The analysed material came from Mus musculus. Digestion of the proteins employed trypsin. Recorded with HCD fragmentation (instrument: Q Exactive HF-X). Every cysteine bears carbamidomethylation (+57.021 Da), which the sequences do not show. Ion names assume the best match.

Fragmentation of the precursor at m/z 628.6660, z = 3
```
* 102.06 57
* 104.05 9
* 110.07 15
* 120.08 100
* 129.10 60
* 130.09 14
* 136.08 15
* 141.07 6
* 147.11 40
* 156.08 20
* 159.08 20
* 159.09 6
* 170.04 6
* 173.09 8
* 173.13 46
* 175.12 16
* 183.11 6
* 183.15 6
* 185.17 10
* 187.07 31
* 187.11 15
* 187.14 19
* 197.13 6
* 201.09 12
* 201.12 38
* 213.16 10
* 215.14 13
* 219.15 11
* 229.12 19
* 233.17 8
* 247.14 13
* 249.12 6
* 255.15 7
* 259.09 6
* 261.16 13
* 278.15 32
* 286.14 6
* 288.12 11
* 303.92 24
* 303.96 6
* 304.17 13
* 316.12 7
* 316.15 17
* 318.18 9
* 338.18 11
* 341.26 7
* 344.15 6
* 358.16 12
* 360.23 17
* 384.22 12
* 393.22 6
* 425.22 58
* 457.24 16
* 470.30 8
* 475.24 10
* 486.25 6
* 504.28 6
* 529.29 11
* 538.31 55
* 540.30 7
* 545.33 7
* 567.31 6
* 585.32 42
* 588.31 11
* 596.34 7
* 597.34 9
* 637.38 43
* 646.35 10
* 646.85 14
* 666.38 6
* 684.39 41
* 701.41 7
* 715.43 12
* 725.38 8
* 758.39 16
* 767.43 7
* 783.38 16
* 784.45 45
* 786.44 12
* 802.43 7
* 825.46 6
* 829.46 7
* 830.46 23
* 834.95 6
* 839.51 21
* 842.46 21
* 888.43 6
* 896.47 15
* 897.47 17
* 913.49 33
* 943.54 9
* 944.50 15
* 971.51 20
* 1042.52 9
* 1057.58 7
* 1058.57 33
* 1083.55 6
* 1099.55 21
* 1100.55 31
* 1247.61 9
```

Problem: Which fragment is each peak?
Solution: 147.11 y(1) +K; 278.15 y(2) +M; 425.22 y(3) +F; 538.31 y(4) +L; 637.38 y(5) +V; 784.45 y(6) +F; 913.49 y(7) +E; 1099.55 y(9) +GE; 341.26 b(3) +KVL; 470.30 b(4) +E; 585.32 b(5) +D; 684.39 b(6) +V; 393.22 b(7)(2+) +T; 842.46 b(8) +G; 971.51 b(9) +E; 1100.55 b(10) +E; 1247.61 b(11) +F; 129.10 y(1)-H2O; 130.09 y(1)-NH3; 896.47 y(7)-NH3; 567.31 b(5)-H2O; 666.38 b(6)-H2O; 767.43 b(7)-H2O; 384.22 b(7)-H2O(2+); 141.07 internal TG-H2O; 159.08 internal TG; 173.13 internal VT-CO; 183.11 internal VT-H2O; 185.17 internal VL-CO; 187.07 internal GE; 201.12 internal VT; 213.16 internal VL; 219.15 internal FV-CO; 233.17 internal LF-CO; 247.14 internal FV; 259.09 internal EE; 261.16 internal LF; 288.12 internal TGE; 316.12 internal GEE; 316.15 internal DVT; 344.15 internal EDV; 360.23 internal FVL; 102.06 imm E; 104.05 imm M; 120.08 imm F

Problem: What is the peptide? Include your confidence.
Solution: KVLEDVTGEEFVLFMK - 99%

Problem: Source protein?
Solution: Apoptosis inhibitor 5 (Api5, O35841), residues 181 to 196.

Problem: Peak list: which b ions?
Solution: b3, b4, b5, b6, b7, b8, b9, b10 and b11.